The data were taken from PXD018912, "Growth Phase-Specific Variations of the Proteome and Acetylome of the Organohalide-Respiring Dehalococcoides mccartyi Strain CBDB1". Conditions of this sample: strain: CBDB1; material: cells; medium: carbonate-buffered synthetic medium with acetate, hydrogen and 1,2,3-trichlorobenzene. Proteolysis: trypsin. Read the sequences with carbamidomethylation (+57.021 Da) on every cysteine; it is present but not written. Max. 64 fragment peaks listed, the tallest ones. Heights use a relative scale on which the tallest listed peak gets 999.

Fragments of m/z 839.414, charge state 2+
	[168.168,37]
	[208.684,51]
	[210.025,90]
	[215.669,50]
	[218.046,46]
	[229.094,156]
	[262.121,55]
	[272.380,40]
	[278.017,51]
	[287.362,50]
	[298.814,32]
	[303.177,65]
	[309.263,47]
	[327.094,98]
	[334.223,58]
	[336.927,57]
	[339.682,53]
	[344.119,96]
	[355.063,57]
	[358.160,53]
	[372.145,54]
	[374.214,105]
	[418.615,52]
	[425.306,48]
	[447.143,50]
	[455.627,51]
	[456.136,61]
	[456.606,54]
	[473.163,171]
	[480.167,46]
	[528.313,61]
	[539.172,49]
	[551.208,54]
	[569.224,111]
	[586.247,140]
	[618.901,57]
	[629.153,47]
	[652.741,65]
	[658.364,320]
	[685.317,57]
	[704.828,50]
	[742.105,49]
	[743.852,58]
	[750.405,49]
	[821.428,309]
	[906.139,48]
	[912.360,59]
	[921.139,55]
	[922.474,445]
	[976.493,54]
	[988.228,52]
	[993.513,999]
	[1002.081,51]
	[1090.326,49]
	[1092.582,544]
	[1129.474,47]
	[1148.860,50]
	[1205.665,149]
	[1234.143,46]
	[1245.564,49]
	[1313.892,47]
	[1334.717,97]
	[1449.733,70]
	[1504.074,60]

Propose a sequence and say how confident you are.
1) NNDELVATYGNLAQR | confident, 99%

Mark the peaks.
b2 at 229.094; y2 at 303.177; b3-NH3 at 327.094; b3 at 344.119; internal DEL at 358.160; y3 at 374.214; b4-NH3 at 456.136; b4 at 473.163; b5-NH3 at 569.224; b5 at 586.247; y6 at 658.364; b6 at 685.317; y7 at 821.428; y8 at 922.474; y9-NH3 at 976.493; y9 at 993.513; y10 at 1092.582; y11 at 1205.665; y12 at 1334.717; y13 at 1449.733